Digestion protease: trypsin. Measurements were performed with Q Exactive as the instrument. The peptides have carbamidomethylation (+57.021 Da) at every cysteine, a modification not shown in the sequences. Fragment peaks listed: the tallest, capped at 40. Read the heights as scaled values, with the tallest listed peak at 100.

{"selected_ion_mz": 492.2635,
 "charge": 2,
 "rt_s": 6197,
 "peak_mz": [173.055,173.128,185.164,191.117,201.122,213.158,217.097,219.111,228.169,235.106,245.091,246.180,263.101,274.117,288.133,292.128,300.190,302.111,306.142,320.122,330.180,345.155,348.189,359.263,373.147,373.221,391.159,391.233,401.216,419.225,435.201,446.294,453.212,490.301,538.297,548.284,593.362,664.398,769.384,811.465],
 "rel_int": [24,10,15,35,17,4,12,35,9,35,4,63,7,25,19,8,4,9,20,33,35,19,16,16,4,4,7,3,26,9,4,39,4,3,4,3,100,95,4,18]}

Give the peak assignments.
[(593.36, "y(5)"), (664.40, "y(6)"), (246.18, "y(2)"), (446.29, "y(4)"), (191.12, "internal-FA-CO"), (330.18, "internal-FSI-H2O"), (235.11, "internal-FS"), (219.11, "internal-FA"), (320.12, "b(3)"), (173.06, "b(2)"), (306.14, "internal-AFS"), (288.13, "internal-AFS-H2O"), (811.47, "y(7)"), (201.12, "internal-SI"), (348.19, "internal-FSI"), (359.26, "y(3)"), (185.16, "internal-IV-CO"), (217.10, "internal-FS-H2O"), (173.13, "internal-SI-CO"), (419.23, "internal-AFSI"), (302.11, "b(3)-H2O"), (228.17, "y(2)-H2O"), (292.13, "a(3)"), (391.16, "b(4)"), (263.10, "internal-DF"), (213.16, "internal-IV"), (373.15, "b(4)-H2O"), (300.19, "internal-SIV"), (453.21, "internal-FAFS")]

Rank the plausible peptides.
GDFAFSIVK (prob. 99%)

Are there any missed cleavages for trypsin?
It has none.

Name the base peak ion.
It is y(5) at m/z 593.362: the last 5 residues (FSIVK), charge 1+.

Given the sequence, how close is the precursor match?
The calculated m/z comes out at 492.2635, for an error of +0.1 ppm.

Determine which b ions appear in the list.
b2, b3 and b4.